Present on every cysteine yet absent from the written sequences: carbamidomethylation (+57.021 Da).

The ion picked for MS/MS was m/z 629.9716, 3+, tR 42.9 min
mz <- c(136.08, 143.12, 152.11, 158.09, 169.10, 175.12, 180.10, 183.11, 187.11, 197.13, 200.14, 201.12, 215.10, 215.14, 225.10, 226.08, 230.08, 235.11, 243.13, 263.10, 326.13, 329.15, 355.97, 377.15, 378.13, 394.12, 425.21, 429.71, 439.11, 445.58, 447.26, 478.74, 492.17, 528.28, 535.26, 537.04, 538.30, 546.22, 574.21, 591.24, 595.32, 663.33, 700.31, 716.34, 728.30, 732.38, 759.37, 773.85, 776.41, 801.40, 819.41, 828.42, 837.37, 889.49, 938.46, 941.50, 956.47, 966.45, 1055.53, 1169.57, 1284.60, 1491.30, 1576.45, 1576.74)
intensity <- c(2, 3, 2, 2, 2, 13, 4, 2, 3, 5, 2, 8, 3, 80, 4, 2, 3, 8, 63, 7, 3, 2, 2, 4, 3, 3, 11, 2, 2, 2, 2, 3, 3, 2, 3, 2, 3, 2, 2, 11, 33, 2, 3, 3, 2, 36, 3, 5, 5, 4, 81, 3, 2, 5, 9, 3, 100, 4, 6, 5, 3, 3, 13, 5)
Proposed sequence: LEVDFDNVHSHGISYR
How sure: confident, 99%
Modifications: none | Calculated mass: 1886.8911 Da | Species: Schistosoma mansoni | Neutral mass: 1886.893 Da
Explained peaks:
mz,ion
136.08,imm. Y
158.09,y(1)-17
175.12,y(1)
183.11,int. IS-18
187.11,int. VD-28
201.12,int. IS
215.10,int. VD
215.14,a(2)
225.10,int. HS
230.08,int. DN
235.11,int. DF-28
243.13,b(2)
263.10,int. DF
329.15,int. DNV
377.15,int. FDN
378.13,int. DFD
425.21,y(3)
478.74,y(8)(2+)
492.17,int. DFDN
528.28,y(9)(2+)
538.30,y(4)
595.32,y(5)
716.34,y(12)(2+)
732.38,y(6)
773.85,y(13)(2+)
801.40,y(7)-18
819.41,y(7)
938.46,y(8)-18
956.47,y(8)
1055.53,y(9)
1284.60,y(11)

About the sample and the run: In terms of species, the sample is from Schistosoma mansoni. Digestion protease: trypsin.